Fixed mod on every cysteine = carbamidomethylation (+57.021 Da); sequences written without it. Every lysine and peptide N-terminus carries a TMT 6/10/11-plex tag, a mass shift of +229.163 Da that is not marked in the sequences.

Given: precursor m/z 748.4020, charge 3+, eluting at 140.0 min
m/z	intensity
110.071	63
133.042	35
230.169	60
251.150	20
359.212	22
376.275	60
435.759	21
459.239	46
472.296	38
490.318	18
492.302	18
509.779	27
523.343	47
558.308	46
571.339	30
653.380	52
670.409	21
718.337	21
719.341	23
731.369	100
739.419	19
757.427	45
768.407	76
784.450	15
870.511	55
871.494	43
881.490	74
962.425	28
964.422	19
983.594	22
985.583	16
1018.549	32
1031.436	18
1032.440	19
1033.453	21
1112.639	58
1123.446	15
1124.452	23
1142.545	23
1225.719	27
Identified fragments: {"y1": 376.275, "y2": 523.343, "y3": 670.409, "y4": 784.450, "y5": 871.494, "b3": 571.339, "b4": 731.369, "y3-NH3": 653.380, "b9-H2O": 1142.545, "imm(C(cam))": 133.042, "whole tag": 230.169}
Top candidate: NNLCPSGSTVISNFFK (90%)
Molecular formula: C94[13C]8H161N23[15N]2O29S
Theoretical neutral mass: 2242.1822 Da
Intensity explained: 34%
Bonds covered: 7 of 15
Protein match: Tetraspanin (CD81, A0ABI7W5T5)
Taxon: Felis catus
Precursor neutral mass: 2242.184 Da
Residues whose order the peaks leave open: N1-L3, P5-I11
Apparently also in the isolation window: ELPSTLLELHLDYNK/3 at m/z 748.43, with b2 472.296, y2 490.318, b5 757.427, y4 768.407, b6 870.511, y5 881.490, b7 983.594, y6 1018.549, b8 1112.639, b9 1225.719

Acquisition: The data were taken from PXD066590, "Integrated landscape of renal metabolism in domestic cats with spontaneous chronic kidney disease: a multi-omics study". Taxon: Felis catus. The sample: material: kidney cortex. The digestion used trypsin. Source instrument: Orbitrap Fusion Lumos.